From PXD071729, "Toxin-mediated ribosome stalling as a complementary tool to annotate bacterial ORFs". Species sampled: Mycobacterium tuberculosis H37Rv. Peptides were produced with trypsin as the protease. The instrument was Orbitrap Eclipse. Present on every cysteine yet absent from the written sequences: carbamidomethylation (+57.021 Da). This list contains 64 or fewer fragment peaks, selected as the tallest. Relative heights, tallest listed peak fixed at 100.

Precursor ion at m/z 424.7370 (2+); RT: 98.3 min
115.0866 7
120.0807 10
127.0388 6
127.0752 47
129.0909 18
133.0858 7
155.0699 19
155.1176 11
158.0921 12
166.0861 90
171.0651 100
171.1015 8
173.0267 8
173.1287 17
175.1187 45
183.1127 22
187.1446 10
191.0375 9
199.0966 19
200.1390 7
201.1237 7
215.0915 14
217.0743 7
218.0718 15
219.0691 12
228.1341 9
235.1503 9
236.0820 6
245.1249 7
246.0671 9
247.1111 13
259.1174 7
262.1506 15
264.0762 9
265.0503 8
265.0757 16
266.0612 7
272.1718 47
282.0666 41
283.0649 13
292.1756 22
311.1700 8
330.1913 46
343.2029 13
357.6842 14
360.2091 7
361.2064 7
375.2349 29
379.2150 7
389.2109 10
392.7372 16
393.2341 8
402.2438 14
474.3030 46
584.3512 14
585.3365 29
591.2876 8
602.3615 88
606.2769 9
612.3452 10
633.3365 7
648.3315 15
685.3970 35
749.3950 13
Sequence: VM(+15.99)QVLSR 75%; VM(+15.99)QVISR 20%
These differ only by I and L, which have the same mass.
Measured neutral mass: 847.459 Da
Assignments (top candidate):
175.12 → y1
262.15 → y2
375.23 → y3
474.30 → y4
602.36 → y5
749.40 → y6
247.11 → b2
158.09 → y1-NH3
245.12 → y2-NH3
584.35 → y5-H2O
585.34 → y5-NH3
685.40 → y6-CH4SO
183.11 → b2-CH4SO
311.17 → b3-CH4SO
392.74 → parent-CH4SO²⁺